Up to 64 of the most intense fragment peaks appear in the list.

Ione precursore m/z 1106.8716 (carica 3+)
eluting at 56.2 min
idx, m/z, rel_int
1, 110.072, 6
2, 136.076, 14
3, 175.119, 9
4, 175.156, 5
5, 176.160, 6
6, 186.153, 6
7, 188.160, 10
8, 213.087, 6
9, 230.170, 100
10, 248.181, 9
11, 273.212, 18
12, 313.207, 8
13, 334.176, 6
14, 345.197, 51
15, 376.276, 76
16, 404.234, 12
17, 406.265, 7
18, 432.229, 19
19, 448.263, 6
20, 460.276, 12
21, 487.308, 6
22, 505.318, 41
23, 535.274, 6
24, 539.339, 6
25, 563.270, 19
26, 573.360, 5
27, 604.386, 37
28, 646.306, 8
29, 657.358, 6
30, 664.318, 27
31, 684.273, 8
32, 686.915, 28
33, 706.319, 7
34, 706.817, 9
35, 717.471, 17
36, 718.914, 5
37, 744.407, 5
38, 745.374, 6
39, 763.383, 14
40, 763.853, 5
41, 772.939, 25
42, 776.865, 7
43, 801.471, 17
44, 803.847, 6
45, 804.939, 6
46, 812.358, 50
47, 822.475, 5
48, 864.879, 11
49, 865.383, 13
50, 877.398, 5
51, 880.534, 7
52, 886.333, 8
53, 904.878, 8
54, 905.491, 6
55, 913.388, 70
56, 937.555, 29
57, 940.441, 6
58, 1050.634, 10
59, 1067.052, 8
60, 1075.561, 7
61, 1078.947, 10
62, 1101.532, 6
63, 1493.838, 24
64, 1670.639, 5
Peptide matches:
1. (+229.16)-DSMTVC(+57.02)W(+31.99)NRPDSDGGSEIIGYIVEK(+229.16), probable, 85%
Mods: a TMT 6/10/11-plex tag on the N-terminus, carbamidomethylation on C6, dioxidation on W7 and a TMT 6/10/11-plex tag on K25
Monoisotopic mass: 3317.5950 Da
Precursor error: -0.6 ppm
Matched intensity: 71%
Cleavages seen: 17 of 24
Peak labels:
- 136.076: Y immonium
- 213.087: int PD
- 230.170: cleaved tag
- 334.176: int IGY
- 345.197: b1
- 376.276: y1
- 404.234: a2
- 432.229: b2
- 460.276: y6-18^2+
- 487.308: y2-18
- 505.318: y2
- 535.274: a3
- 563.270: b3
- 573.360: y8-18^2+
- 604.386: y3
- 646.306: b4-18
- 664.318: b4
- 706.319: b9^2+
- 706.817: b9^2+ iso1
- 717.471: y4
- 718.914: y11^2+
- 745.374: b5-18
- 763.383: b5
- 803.847: b11-17^2+
- 804.939: y13^2+
- 812.358: b11^2+
- 880.534: y5
- 904.878: b13-17^2+
- 913.388: b13^2+
- 937.555: y6
- 1050.634: y7
- 1493.838: y12

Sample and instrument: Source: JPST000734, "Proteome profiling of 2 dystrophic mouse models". This sample is of Mus musculus origin. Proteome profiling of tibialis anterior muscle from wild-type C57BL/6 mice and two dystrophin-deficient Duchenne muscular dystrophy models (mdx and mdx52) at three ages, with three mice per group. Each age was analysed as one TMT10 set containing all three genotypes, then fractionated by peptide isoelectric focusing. Sample details: strain: C57BL/6 background; material: tibialis anterior muscle; health: mixed: healthy and Duchenne muscular dystrophy models; time: 16 weeks of age; multiplexed genotypes: wild type, mdx, mdx52 (3 mice each); fraction: IEF fraction 12. Protease for the digest: trypsin. Note that the data were acquired on Q Exactive with HCD fragmentation.